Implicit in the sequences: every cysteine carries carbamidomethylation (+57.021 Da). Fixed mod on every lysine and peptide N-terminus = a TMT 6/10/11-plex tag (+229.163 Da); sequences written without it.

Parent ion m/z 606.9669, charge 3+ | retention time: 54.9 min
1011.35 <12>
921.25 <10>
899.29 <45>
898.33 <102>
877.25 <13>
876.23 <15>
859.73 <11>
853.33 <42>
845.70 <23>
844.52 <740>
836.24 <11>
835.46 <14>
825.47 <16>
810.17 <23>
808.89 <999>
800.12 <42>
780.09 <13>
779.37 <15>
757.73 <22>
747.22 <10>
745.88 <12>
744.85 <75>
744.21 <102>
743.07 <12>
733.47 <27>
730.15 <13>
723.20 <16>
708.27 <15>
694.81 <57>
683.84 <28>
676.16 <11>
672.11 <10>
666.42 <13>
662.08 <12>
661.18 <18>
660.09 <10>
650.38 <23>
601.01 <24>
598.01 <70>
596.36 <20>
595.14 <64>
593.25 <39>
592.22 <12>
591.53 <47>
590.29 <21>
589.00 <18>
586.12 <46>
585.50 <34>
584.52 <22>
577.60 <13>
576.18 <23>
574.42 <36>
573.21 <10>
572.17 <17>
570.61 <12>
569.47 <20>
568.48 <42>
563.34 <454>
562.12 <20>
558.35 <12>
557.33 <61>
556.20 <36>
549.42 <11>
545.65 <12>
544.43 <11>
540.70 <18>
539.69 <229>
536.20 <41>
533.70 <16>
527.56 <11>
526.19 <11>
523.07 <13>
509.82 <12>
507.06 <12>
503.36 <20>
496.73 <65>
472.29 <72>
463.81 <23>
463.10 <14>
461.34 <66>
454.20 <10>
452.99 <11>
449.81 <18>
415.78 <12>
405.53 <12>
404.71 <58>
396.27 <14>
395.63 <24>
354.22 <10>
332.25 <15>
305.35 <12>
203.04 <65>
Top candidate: TGDTGM[+15.9949]LPANYVEAI with a sodium ion in place of a proton (+21.982 Da); the site is not settled (confidence 0.40)
Fragment matches: 203.04 y2, 461.34 b7^2+, 503.36 b3, 683.84 b11^2+, 733.47 b12^2+, 808.89 b13^2+, 844.52 b14^2+, 898.33 y8, 899.29 y8 iso1

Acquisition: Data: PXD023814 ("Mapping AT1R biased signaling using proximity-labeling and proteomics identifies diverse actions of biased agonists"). The specimen is from Homo sapiens. The sample: material: cells (streptavidin-enriched proximity-labeled proteins); genotype: doxycycline-inducible AT1R-APEX overexpression; extract: biotin-streptavidin enrichment; method: TMT multiplexed labeling, Orbitrap. The peptides result from digestion with trypsin. Fragmentation mode: CID. Low-resolution MS/MS; allow 0.5 m/z on fragment masses.